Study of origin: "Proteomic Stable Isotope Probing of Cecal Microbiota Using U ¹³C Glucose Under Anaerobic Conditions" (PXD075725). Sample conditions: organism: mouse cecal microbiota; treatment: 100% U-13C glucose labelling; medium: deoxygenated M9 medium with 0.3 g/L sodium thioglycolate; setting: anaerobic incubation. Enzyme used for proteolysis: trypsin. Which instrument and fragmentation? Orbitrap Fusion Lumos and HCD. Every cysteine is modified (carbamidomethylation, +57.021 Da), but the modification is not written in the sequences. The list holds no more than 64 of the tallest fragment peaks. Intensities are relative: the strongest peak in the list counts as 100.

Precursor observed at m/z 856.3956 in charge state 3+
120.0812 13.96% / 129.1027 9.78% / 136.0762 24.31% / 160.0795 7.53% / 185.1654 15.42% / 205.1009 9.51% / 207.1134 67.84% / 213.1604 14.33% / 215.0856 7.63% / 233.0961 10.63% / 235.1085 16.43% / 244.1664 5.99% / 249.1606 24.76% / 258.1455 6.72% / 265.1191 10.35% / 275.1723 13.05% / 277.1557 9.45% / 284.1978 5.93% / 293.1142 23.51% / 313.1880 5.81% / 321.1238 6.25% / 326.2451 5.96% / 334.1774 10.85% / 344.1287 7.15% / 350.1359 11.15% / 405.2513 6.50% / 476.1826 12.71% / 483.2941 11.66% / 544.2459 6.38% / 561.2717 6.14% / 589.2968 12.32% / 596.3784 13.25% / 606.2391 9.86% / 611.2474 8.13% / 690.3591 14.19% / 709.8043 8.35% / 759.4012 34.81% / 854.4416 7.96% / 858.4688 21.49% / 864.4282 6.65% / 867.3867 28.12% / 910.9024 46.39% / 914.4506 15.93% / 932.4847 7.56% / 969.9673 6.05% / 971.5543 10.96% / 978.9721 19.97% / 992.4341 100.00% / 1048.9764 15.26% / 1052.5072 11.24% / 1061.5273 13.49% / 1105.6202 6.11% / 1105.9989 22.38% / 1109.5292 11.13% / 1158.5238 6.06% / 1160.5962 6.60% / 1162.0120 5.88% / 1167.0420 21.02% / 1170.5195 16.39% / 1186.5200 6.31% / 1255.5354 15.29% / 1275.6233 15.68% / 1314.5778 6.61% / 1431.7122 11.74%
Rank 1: SFDNFETTDDHGMVIVGIAQDQK
Confidence: probable, 90%
Other possibilities: none found
Mods: none | Formula: C110H167N29O40S | Mass error: +0.2 ppm | Intensity explained: 34% | Cleavages seen: 10 of 22 | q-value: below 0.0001
Fragment ions:
* 207.1134 = a2+
* 759.4012 = y7+
* 858.4688 = y8+
* 1167.0420 = y21++
* 978.9721 = y18++
* 235.1085 = b2+
* 914.4506 = y17++
* 120.0812 = imm. F
* 275.1723 = y2+
* 589.2968 = y5+
* 1052.5072 = y19++
* 350.1359 = b3+
* 1109.5292 = y20++
* 971.5543 = y9+
* 129.1027 = y1-H2O+
* 611.2474 = b5+
* 258.1455 = y2-NH3+
* 1158.5238 = y21-NH3++
* 969.9673 = y18-H2O++
* 313.1880 = int IAQ